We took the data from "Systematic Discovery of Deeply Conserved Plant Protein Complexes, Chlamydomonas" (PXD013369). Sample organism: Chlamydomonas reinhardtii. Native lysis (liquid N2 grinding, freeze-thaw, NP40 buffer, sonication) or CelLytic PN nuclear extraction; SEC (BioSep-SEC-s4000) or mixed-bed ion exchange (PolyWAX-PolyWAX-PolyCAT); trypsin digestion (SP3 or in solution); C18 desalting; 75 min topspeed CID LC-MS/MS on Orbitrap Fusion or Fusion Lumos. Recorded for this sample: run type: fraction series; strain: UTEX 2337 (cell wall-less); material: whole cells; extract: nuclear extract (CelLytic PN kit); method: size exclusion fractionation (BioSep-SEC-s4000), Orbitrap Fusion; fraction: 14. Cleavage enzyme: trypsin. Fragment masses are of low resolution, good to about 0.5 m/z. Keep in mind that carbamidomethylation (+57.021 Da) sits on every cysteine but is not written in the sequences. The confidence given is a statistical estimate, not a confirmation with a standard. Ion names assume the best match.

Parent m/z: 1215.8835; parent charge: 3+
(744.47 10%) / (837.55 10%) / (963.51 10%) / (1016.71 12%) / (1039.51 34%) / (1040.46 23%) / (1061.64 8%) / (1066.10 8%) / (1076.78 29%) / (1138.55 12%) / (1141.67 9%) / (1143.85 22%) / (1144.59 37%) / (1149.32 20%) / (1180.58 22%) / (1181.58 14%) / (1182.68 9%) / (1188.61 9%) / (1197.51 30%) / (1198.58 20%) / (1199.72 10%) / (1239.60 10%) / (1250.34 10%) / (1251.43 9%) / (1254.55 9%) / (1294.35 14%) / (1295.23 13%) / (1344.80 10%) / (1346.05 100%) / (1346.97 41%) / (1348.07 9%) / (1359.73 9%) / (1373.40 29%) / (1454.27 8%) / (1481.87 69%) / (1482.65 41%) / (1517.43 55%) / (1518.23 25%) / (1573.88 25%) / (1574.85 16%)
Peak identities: 1039.51 is y9; 1138.55 is y10 +V; 1239.60 is y11 +T; 744.47 is y13 2+ +TF; 837.55 is y14 2+ +W; 1294.35 is y22 2+; 1344.80 is y23 2+ +T; 1373.40 is y24 2+ +G; 1481.87 is y26 2+ +GC; 1517.43 is y27 2+ +A; 1573.88 is y28 2+ +L; 1149.32 is y31 3+ +NGQ; 1359.73 is b14; 1254.55 is b23 2+; 1040.46 is y9 13C
Call: TVNGQLAGCGTGDQPNECLWTFTVPHPDSPDFK (90%)
Calculated mass: 3644.6300 Da | Precursor mass error: -0.4 ppm | Matched intensity: 40% | Bond coverage: 13 of 32 | Protein: Pherophorin domain-containing protein (CHLRE_14g612633v5, A0A2K3CXE4) | Location: 1144-1176 | Protein's organism: Chlamydomonas reinhardtii